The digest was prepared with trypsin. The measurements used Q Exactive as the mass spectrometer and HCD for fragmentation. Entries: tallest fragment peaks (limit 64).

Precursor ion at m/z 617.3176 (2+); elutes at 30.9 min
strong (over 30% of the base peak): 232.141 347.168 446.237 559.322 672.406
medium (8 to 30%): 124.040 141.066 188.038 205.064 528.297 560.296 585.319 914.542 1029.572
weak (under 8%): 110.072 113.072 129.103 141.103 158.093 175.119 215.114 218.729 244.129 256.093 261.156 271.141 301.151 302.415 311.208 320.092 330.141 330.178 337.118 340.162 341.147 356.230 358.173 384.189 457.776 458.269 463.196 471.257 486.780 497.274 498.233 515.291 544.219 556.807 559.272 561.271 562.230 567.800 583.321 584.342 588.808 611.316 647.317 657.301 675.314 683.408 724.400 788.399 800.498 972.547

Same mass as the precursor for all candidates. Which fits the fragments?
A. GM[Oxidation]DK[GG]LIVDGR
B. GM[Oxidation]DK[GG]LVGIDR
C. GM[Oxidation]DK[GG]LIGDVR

Best fit: A

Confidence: 0.99
Fragment matches: 232.141 is y2 | 559.322 is y5 | 672.406 is y6 | 446.237 is y4 | 347.168 is y3 | 1029.572 is y8 | 205.064 is b2 | 141.066 is b2-CH4SO | 914.542 is y7 | 585.319 is prec-CH4SO++ | 175.119 is y1 | 358.173 is internal DK[GG] | 320.092 is b3 | 498.233 is b4-CH4SO | 471.257 is internal DK[GG]L | 611.316 is b5-CH4SO | 256.093 is b3-CH4SO | 675.314 is b5 | 588.808 is y9++ | 515.291 is y8++ | 562.230 is b4 | 356.230 is internal K[GG]L | 457.776 is y7++ | 330.141 is y3-NH3 | 215.114 is y2-NH3 | 158.093 is y1-NH3 | 556.807 is y9-CH4SO++ | 724.400 is b6-CH4SO | 788.399 is b6 | 544.219 is b4-H2O | 584.342 is internal DK[GG]LI | 647.317 is a5 | 330.178 is internal DK[GG]-CO | 657.301 is b5-H2O